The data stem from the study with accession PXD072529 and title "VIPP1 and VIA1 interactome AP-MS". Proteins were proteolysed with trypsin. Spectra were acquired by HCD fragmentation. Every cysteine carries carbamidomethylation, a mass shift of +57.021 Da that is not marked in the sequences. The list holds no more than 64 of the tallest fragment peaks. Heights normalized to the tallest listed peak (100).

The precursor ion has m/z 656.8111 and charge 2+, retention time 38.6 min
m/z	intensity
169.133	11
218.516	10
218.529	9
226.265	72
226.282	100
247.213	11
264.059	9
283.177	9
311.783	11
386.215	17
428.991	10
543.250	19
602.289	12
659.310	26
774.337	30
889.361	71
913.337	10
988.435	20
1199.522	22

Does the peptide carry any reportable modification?
No, nothing to report.

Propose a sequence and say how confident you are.
LGGPVDDGSEGPGR 99%

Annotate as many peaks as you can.
889.36 [y9] | 774.34 [y8] | 659.31 [y7] | 1199.52 [y13] | 988.44 [y10] | 543.25 [y11^2+] | 386.22 [y4] | 602.29 [y6]

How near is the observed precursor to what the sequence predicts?
The theoretical value, m/z 656.8100, yields a relative error of +1.6 ppm.

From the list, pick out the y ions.
y4, y6, y7, y8, y9, y10, y11 and y13.